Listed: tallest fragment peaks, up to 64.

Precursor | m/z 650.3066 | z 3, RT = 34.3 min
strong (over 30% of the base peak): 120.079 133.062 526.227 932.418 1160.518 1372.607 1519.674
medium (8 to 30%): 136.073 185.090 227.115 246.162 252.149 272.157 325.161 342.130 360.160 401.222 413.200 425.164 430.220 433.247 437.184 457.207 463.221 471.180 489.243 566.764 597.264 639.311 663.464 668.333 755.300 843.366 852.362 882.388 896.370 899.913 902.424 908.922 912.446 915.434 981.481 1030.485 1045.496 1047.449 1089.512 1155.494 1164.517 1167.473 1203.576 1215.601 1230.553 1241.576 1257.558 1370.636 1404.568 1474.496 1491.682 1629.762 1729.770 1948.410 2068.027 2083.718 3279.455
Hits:
#1 DPEESFARDLPDFPSIN (secure, 99%)
Modified residues: none; Elemental formula: C86H125N21O31; Matched intensity: 46%; Bond coverage: 9 of 16; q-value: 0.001; Species: Homo sapiens; Stretches of unproven order: D1-E3, S5-R8, P14-I16
Ions assigned:
1160.518  b10
1372.607  b12
133.062  y1
120.079  Imm-F
1519.674  b13
932.418  b8
843.366  b15-H2O^2
1257.558  b11
185.090  a2
899.913  b16-H2O^2
342.130  b3
471.180  b4
1047.449  b9
1491.682  a13
413.200  y4-NH3
457.207  int(PDFP)
908.922  b16^2

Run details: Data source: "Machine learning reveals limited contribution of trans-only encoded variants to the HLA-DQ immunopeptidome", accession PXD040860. The sample comes from Homo sapiens. Sample details: run type: fraction series; strain: IHW09061; material: HLA-homozygous B lymphoblastoid cells; medium: RPMI with 15% fetal bovine serum and sodium pyruvate; extract: HLA-DQ-bound peptides (SPVL3 antibody affinity eluate); fraction: RP-HPLC fraction 24. Keep in mind that nobody digested this sample with a protease before measuring it. The instrument used was TripleTOF 5600.